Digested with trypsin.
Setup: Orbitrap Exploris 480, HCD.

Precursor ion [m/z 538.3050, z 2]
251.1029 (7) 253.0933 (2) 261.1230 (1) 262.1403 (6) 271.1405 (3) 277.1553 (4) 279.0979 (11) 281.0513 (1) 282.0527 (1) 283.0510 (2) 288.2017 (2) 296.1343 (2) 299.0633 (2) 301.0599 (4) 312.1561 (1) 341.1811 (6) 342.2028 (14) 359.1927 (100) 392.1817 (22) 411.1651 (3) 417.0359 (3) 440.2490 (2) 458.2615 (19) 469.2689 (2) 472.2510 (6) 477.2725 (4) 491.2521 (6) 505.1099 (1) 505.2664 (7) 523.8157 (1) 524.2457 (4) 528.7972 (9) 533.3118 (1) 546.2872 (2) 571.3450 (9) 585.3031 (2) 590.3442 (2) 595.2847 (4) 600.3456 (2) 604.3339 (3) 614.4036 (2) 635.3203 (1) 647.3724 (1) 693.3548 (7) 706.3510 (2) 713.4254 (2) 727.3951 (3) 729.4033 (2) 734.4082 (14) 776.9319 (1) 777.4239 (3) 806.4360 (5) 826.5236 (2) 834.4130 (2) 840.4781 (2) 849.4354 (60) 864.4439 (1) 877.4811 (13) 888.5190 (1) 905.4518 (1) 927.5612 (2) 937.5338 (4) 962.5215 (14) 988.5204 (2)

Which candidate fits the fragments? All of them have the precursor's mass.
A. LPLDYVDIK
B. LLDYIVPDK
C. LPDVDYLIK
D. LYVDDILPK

Option B, LLDYIVPDK. Count of matched b and y ions: 1 for A, 9 for B, 1 for C and 3 for D.

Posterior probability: 0.99
Annotated peaks: y2 +DK 262.1403 | y3 +P 359.1927 | y4 +V 458.2615 | y5 +I 571.3450 | y6 +Y 734.4082 | y7 +D 849.4354 | y8 +L 962.5215 | b3 +LLD 342.2028 | b4 +Y 505.2664 | y3-18 341.1811 | y4-18 440.2490 | b5-18 600.3456 | a4 477.2725 | internal DY-28 251.1029 | internal YI 277.1553 | internal DY 279.0979 | internal VPD 312.1561 | internal LDY 392.1817 | internal DYIV 491.2521
Probably co-isolated: SHADLAPYIDHTLLKPEAR, charge 4, m/z 537.54; its peaks: b3 296.1343 | b4 411.1651 | y4 472.2510 | b5 524.2457 | b6 595.2847 | y8 927.5612